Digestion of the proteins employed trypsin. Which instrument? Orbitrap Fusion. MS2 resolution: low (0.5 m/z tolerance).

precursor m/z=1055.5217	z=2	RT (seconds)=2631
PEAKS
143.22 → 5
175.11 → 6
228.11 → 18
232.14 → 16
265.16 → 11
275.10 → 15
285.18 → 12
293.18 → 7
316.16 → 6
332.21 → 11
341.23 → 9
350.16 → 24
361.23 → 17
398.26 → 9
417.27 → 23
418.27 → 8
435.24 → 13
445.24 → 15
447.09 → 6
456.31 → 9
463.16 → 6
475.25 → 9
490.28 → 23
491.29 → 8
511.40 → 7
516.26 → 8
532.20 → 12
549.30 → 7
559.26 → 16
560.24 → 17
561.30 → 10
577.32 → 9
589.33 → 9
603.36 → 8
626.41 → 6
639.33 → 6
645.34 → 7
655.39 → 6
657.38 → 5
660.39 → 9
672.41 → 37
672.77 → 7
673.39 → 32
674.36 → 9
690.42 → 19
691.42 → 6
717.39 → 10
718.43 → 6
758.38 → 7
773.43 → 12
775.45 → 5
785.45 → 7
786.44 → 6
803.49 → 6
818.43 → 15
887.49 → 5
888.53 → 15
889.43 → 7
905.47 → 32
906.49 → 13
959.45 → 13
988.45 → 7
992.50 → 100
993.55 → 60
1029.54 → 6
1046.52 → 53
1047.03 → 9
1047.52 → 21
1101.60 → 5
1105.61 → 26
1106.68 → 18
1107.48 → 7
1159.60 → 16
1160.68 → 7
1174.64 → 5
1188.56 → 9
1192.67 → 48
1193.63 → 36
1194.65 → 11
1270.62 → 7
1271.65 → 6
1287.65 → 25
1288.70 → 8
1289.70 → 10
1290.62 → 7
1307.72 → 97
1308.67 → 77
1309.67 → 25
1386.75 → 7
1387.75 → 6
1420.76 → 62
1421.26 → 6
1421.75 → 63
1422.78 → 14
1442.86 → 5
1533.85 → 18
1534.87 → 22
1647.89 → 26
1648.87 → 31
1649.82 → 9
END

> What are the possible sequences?
EYGINLLDSISSTNIEEGR - confident

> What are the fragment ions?
175.11 (y1); 232.14 (y2); 265.16 (a2); 275.10 (b2-H2O); 293.18 (b2); 332.21 (b3-H2O); 350.16 (b3); 361.23 (y3); 435.24 (a4); 445.24 (b4-H2O); 463.16 (b4); 490.28 (y4); 491.29 (y4 isotope); 549.30 (a5); 559.26 (b5-H2O); 560.24 (b5-NH3); 577.32 (b5); 603.36 (y5); 645.34 (y12-H2O++); 672.41 (b6-H2O); 690.42 (b6); 691.42 (b6 isotope); 717.39 (y6); 775.45 (a7); 785.45 (b7-H2O); 803.49 (b7); 818.43 (y7); 887.49 (y8-H2O); 888.53 (y8-NH3); 889.43 (y8-NH3 isotope); 905.47 (y8); 906.49 (y8 isotope); 988.45 (b9-NH3); 992.50 (y9); 993.55 (y9 isotope); 1046.52 (prec-H2O++); 1101.60 (b10-NH3); 1105.61 (y10); 1106.68 (y10 isotope); 1174.64 (y11-H2O); 1188.56 (b11-NH3); 1192.67 (y11); 1193.63 (y11 isotope); 1289.70 (y12-H2O); 1307.72 (y12); 1308.67 (y12 isotope); 1420.76 (y13); 1533.85 (y14); 1647.89 (y15); 1648.87 (y15 isotope)

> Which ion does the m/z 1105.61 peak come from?
Peak at m/z 1105.61, assigned y10: the last 10 residues (ISSTNIEEGR), charge 1+.